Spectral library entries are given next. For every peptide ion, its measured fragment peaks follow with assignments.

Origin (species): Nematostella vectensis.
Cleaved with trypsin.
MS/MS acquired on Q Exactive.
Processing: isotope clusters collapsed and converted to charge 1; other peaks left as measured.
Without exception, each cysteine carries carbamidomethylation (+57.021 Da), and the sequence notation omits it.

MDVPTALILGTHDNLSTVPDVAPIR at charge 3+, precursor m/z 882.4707
233.128	72	?
247.075	367	b2
251.103	143	?
261.124	61	?
279.097	59	?
346.143	83	b3
383.231	85	internal PTAL
387.198	144	?
456.292	64	y4
555.362	232	y5
704.319	82	?
767.440	999	y7
777.391	166	?
817.403	91	?
890.473	157	?
902.984	72	y17^2+
916.472	68	?
959.523	87	y18^2+
967.557	83	y9
987.503	78	?
1003.565	80	?
1051.538	80	?
1054.593	149	y10
1104.610	133	?
1133.593	93	?
1214.592	105	?
1311.607	101	?
1311.627	145	?
1396.739	72	y13
1398.745	136	?
1416.744	64	?
1533.800	61	y14
1540.722	111	?
1692.863	110	?
1746.845	71	?
1763.849	287	?
1805.942	91	?
2031.120	124	y19
2283.269	85	?
2300.264	712	y22
Confidence: 99%

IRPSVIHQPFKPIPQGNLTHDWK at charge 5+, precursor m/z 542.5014
217.134	93	?
226.118	89	internal QP
284.161	168	internal PSV
302.171	102	?
333.191	366	y2
442.709	162	?
553.349	138	b5
564.352	92	?
580.281	141	?
585.279	142	y4
599.352	138	b16^3+
666.431	375	b6
670.388	432	?
727.354	270	?
783.473	357	?
803.491	478	b7
820.513	170	?
863.399	319	?
884.410	289	?
903.549	96	a8
931.549	699	b8
955.442	198	?
970.471	191	y8
1081.512	98	y9-NH3
1175.666	142	b10
1178.565	93	y10-NH3
1195.583	999	y10
1303.766	249	b11
1326.690	156	?
1361.697	103	?
1379.715	116	?
1399.821	303	?
1413.668	162	?
1446.750	190	?
1456.745	269	?
1485.904	317	a13
1513.902	374	b13
1626.300	104	?
1721.949	240	?
1777.938	161	y15
Confidence: 99%